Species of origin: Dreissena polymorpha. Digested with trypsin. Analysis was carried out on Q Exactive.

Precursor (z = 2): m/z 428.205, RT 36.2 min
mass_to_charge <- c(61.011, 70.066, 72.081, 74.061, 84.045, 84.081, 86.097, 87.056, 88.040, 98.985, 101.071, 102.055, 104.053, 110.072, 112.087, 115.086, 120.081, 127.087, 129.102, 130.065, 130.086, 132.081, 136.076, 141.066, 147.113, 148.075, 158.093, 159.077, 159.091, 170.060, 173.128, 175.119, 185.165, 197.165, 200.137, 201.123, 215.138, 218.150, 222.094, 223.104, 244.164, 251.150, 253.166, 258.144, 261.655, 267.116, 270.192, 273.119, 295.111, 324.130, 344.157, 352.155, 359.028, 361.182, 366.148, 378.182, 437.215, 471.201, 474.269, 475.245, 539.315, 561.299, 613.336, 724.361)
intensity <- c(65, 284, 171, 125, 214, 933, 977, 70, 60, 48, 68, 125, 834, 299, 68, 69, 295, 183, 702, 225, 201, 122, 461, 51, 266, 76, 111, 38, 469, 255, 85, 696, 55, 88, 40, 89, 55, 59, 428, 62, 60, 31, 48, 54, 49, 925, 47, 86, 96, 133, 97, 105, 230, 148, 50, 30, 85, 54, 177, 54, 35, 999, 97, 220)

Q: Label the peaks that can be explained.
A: y5 = 561.299; immonium L/I = 86.097; a2 = 267.116; immonium M = 104.053; y1 = 175.119; immonium Y = 136.076; y6 = 724.361; y4 = 474.269; y3 = 361.182; y1-NH3 = 158.093; y3-NH3 = 344.157; b2 = 295.111; internal-SL = 201.123; y2-NH3 = 273.119; internal-SL-CO = 173.128; immonium R-NH3 = 112.087; immonium D = 88.040

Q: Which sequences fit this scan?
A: MYSLADR 99%

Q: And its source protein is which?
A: Dipeptidyl peptidase 3 (DPMN_086530, A0A9D4QVA4), residues 173 to 179.

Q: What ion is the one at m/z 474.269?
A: For m/z 474.269, the assignment is y4: the last 4 residues (LADR), charge 1+.

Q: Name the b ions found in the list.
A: b2.

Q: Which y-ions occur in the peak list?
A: y1, y3, y4, y5 and y6.